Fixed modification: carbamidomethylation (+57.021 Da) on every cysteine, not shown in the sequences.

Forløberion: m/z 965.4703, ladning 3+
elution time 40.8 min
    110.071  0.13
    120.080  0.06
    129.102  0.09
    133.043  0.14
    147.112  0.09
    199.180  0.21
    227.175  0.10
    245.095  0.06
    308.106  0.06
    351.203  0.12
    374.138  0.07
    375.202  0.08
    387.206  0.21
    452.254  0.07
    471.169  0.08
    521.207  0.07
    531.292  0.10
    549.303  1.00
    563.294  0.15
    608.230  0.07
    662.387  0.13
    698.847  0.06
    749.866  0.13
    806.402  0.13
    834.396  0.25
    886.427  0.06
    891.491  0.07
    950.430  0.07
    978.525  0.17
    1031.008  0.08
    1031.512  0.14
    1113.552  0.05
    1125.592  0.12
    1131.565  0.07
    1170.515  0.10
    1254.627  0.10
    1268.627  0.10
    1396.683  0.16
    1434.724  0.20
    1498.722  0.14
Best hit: ILCFYHPVTHQPM(+15.99)EFSTQIPTGFK
Certainty: 95%
Modifications: oxidation on M13
Calculated mass: 2893.3931 Da
Precursor mass error: -1.4 ppm
Intensity explained: 95%
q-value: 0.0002
Peptide ends: one end was not made by the enzyme
Fragment matches: imm. H (110.071), imm. F (120.080), y1-H2O (129.102), imm. C(cam) (133.043), y1 (147.112), a2 (199.180), b2 (227.175), internal PM(+15.99) (245.095), internal CF (308.106), y3 (351.203), internal PM(+15.99)E (374.138), b3 (387.206), y4 (452.254), internal CFY (471.169), internal PM(+15.99)EF (521.207), y5-H2O (531.292), y5 (549.303), internal PVTHQ (563.294), internal CFYH (608.230), y6 (662.387), b11++ (698.847), y13++ (749.866), a6 (806.402), b6 (834.396), y8 (891.491), b15-NH3++ (950.430), y9 (978.525), y18++ (1031.008), y18++ iso1 (1031.512), b9-H2O (1113.552), y10 (1125.592), b9 (1131.565), y11 (1254.627), b10 (1268.627), b11 (1396.683), y13-CH4SO (1434.724), y13 (1498.722)

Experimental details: The sample is from Prevotella intermedia ATCC 25611 = DSM 20706. Conditions of this sample: strain: ATCC 25611. Peptides were produced with trypsin as the protease. Instrument: Orbitrap Fusion Lumos (fragmentation by HCD).